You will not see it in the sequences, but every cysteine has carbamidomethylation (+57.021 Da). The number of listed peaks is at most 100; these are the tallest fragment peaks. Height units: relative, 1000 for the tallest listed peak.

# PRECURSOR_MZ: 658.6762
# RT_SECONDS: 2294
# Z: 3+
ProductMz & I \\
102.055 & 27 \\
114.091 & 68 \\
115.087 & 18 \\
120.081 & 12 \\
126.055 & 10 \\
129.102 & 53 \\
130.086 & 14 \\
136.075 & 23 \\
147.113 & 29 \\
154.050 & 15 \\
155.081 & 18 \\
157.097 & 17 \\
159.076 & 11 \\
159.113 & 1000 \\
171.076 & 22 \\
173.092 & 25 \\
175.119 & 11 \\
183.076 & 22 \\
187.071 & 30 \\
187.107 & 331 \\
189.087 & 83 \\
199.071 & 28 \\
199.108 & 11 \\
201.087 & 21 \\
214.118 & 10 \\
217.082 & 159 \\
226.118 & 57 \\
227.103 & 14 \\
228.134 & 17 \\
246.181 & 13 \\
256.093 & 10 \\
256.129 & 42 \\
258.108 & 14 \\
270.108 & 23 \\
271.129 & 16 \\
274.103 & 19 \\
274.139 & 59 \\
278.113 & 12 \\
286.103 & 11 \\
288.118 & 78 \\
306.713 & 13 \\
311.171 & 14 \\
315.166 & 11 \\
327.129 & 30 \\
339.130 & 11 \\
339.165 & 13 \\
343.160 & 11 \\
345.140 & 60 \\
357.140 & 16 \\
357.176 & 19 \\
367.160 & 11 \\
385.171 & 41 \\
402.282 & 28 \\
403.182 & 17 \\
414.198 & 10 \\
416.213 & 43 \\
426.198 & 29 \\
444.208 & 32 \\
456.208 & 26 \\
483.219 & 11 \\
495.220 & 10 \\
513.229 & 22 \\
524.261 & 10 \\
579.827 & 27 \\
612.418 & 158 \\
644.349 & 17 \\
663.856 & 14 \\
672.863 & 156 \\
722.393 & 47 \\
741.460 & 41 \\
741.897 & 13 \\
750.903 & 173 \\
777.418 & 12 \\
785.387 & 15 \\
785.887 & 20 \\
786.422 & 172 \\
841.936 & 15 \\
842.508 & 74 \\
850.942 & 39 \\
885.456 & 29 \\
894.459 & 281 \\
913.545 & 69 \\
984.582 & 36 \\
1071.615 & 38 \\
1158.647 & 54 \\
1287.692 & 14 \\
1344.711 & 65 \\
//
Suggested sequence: SVSEAGVGESSAATEPIRVK [0.99]
Formula: C82H140N24O32
Precursor error: +0.1 ppm
Explained intensity: 88%
Taxon: Homo sapiens
Neutral mass: 1973.007 Da
Ions assigned: y1+ = 147.113, y2+ = 246.181, y3+ = 402.282, y5+ = 612.418, y5++ = 306.713, y6+ = 741.460, y7+ = 842.508, y8+ = 913.545, y9+ = 984.582, y10+ = 1071.615, y11+ = 1158.647, y11++ = 579.827, y12+ = 1287.692, y12++ = 644.349, y13+ = 1344.711, y13++ = 672.863, y14++ = 722.393, y15++ = 750.903, y16++ = 786.422, y17++ = 850.942, y18++ = 894.459, b2+ = 187.107, b3+ = 274.139, b4+ = 403.182, y1-H2O+ = 129.102, y1-NH3+ = 130.086, y13-H2O++ = 663.856, y15-H2O++ = 741.897, y16-H2O++ = 777.418, y17-H2O++ = 841.936, y18-H2O++ = 885.456, b3-H2O+ = 256.129, b4-H2O+ = 385.171, b5-H2O+ = 456.208, b6-H2O+ = 513.229, a2+ = 159.113, int. AT-H2O = 155.081, int. GV = 157.097, int. SA = 159.076, int. AT = 173.092, int. EA-H2O = 183.076, int. GE = 187.071, int. SE-CO = 189.087, int. SE-H2O = 199.071, int. EP-CO = 199.108, int. EA = 201.087, int. GVG = 214.118, int. SE = 217.082, int. EP = 227.103, int. AGV = 228.134, int. GES-H2O = 256.093, int. EAG = 258.108, int. SEA-H2O = 270.108, int. GES = 274.103, int. SEA = 288.118, int. GVGE = 343.160, int. SEAG = 345.140, int. EAGV = 357.176, immonium E = 102.055

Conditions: Taxon: Homo sapiens. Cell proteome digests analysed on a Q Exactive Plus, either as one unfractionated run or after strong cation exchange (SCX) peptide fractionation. Sample conditions: method: strong cation exchange fractionation; extract: strong cation exchange peptide fraction; fraction: SCX fraction 4. Digested with trypsin. Fragmentation: HCD.